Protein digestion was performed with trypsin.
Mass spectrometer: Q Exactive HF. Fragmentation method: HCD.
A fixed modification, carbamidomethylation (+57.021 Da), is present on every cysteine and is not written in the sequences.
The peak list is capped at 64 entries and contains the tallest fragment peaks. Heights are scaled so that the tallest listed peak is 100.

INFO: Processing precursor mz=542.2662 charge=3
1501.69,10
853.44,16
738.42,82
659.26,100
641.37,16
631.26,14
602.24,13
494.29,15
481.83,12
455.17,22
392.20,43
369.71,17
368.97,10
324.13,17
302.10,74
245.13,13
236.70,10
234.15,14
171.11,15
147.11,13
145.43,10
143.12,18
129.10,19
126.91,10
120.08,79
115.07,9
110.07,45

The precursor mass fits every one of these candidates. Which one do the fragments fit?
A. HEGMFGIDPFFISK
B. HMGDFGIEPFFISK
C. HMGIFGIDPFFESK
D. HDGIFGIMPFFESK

Select A (HEGMFGIDPFFISK). Matches (b and y ions) = 11 for A, 6 for B, 2 for C and 2 for D.

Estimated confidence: secure
Fragment assignments:
immonium H	110.07
immonium F	120.08
y1-H2O	129.10
GI-CO internal	143.12
y1	147.11
GI internal	171.11
y2	234.15
PF internal	245.13
b3	324.13
y6²⁺	369.71
PFF internal	392.20
b4	455.17
y4	494.29
b5	602.24
a6	631.26
y5	641.37
b6	659.26
y6	738.42
y7	853.44